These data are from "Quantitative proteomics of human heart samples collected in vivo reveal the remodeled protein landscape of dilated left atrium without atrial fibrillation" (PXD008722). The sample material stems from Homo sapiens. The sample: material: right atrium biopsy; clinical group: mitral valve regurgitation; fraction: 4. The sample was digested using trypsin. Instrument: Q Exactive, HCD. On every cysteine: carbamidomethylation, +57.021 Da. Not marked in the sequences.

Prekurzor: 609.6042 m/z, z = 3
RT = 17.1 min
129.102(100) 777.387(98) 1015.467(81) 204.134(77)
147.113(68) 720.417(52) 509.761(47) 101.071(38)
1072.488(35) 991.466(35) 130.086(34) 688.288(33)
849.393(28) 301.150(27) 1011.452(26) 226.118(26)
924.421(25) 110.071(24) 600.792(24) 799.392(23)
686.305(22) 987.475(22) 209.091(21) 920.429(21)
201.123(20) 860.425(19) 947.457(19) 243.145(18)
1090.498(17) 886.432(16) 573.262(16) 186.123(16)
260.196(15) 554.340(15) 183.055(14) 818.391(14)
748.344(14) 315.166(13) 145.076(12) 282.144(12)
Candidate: NKSNEDQSM(ox)GNW(diox)QIK, highly likely
Chemical formula: C73H115N23O30S; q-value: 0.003; From protein: Prelamin-A/C (LMNA, P02545); Residues: 456-470; Neutral mass: 1825.791 Da; Residues whose order the peaks leave open: N1-K2, S3-E5, G10-Q13
Explained peaks: 101.071 Q immonium; 129.102 y1-H2O+; 130.086 y1-NH3+; 147.113 y1+; 226.118 b2-NH3+; 243.145 b2+; 260.196 y2+; 573.262 b5+; 688.288 b6+; 777.387 y6+; 860.425 y7-CH4SO+; 924.421 y7+; 947.457 y8-CH4SO+; 1011.452 y8+